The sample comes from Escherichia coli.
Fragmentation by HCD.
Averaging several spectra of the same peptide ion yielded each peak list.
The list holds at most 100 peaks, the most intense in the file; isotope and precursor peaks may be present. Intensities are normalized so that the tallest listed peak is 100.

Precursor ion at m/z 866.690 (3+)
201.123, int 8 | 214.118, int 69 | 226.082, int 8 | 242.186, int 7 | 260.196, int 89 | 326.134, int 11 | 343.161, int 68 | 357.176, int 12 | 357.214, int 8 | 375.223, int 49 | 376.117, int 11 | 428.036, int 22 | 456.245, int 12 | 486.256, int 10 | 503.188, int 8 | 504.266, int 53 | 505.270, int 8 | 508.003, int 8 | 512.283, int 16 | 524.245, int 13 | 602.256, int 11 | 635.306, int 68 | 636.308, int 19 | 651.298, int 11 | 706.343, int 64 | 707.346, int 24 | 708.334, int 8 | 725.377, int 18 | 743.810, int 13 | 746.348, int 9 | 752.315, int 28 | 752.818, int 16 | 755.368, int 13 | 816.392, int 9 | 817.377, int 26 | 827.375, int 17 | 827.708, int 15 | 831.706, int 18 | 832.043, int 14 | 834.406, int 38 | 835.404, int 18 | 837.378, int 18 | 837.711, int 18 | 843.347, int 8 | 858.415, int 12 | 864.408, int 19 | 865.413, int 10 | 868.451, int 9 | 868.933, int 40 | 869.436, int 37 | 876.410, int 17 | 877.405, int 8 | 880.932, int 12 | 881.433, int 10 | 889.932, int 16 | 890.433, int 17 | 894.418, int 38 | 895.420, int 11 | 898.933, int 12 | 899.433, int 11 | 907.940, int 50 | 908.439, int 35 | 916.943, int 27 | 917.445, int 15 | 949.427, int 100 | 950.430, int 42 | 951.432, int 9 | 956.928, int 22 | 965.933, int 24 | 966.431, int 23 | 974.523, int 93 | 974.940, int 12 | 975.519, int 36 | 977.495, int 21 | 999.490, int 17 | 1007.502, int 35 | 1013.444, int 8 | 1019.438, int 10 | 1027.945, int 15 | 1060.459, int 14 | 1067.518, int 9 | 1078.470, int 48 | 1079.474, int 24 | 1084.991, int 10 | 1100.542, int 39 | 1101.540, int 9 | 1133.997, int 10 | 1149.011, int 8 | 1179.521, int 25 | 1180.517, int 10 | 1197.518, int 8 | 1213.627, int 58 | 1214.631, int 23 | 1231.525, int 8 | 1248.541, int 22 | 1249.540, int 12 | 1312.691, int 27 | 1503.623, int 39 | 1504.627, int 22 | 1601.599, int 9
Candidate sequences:
  VNELS[Phospho]KDIGS[Phospho]ESTEDQAMEDIK (0.35)
  VNELS[Phospho]KDIGSES[Phospho]TEDQAMEDIK (0.35)
  VNELSKDIGS[Phospho]ES[Phospho]TEDQAMEDIK (0.25)
The site of the modification is ambiguous.
Labelled peaks under the best match: b2 = 214.12 | y2-H2O = 242.19 | y2 = 260.20 | b3-NH3 = 326.13 | b3 = 343.16 | internal-NEL = 357.18 | y3-H2O = 357.21 | y3 = 375.22 | internal-MED = 376.12 | b4 = 456.25 | y4-H2O = 486.26 | y4 = 504.27 | y4 M+1 = 505.27 | y5 = 635.31 | y5 M+1 = 636.31 | y6 = 706.34 | y6 M+1 = 707.35 | y7-H2O = 816.39 | y7-NH3 = 817.38 | y7 = 834.41 | y7 M+1 = 835.40 | y8 = 949.43 | y8 M+1 = 950.43 | y8 M+2 = 951.43 | b9-NH3 = 1019.44 | y9-H2O = 1060.46 | y9 = 1078.47 | y9 M+1 = 1079.47 | y10 = 1179.52 | y10 M+1 = 1180.52 | y11-H2O = 1248.54 | y11-H2O M+1 = 1249.54 | y14-H2O = 1601.60